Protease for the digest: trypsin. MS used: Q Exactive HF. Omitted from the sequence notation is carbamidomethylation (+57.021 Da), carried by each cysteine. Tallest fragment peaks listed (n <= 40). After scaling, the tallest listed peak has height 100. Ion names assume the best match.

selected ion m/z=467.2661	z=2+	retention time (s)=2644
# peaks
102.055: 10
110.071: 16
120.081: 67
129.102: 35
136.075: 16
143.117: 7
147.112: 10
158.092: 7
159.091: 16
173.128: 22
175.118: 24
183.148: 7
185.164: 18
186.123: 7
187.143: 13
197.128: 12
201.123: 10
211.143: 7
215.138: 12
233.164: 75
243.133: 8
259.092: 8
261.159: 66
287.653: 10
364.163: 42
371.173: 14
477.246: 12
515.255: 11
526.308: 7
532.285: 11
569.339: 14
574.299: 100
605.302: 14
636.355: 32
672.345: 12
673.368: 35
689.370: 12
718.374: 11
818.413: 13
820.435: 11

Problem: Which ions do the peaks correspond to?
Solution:
ion	m/z
y1+ +K	147.112
y3+ +CG	364.163
y4+ +L	477.246
y5+ +P	574.299
y5++	287.653
y6+ +V	673.368
y7+ +F	820.435
b2+ +IF	261.159
y1-H2O+	129.102
y2-H2O+	186.123
a2+	233.164
internal PL-CO	183.148
internal VP	197.128
internal PL	211.143
internal PLC	371.173
imm F	120.081

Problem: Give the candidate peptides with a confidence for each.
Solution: IFVPLCGK
Estimated confidence: confident

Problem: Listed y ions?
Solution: y1, y3, y4, y5, y6 and y7.

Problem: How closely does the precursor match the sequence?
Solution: Compared with the calculated m/z (467.2650), the error amounts to +2.4 ppm.